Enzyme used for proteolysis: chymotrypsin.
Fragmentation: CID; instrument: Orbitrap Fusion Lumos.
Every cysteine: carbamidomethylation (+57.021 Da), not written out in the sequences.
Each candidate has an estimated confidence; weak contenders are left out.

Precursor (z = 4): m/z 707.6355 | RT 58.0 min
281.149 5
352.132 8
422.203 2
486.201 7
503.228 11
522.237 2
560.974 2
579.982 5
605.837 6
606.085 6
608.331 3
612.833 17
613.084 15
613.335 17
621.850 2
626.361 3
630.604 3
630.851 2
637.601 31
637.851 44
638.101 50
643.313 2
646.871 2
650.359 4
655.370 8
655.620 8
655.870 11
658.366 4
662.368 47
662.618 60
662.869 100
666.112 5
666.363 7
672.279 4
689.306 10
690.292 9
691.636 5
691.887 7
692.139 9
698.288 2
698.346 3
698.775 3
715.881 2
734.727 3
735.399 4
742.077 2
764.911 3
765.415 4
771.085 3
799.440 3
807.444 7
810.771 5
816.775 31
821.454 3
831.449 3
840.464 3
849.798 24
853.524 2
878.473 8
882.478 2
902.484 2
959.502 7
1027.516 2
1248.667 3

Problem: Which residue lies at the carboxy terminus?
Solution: It is tyrosine (Y).

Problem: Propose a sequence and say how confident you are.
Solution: LAGVREVKDM[Oxidation]AIVAQTGLGAARSHVVY, secure, 99%

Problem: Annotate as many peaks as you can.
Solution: 281.15 y2; 626.36 b6; 650.36 b12^2; 666.36 b20^3; 691.64 precursor-64^4; 691.89 precursor-64^4 13C; 692.14 precursor-64^4 13C2; 734.73 y21^3; 742.08 b22^3; 764.91 y15^2; 765.42 y15^2 13C; 771.09 b23^3; 799.44 b15^2; 816.78 b24^3; 821.45 y16^2; 831.45 y7; 849.80 b25^3; 853.52 b8; 878.47 b17^2; 902.48 y8; 959.50 y9

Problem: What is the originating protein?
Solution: VWFA domain-containing protein (CHLRE_09g401900v5, A0A2K3DCR6), residues 811 to 837.

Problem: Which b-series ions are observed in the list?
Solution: b6, b8, b12, b15, b17, b20, b22, b23, b24 and b25.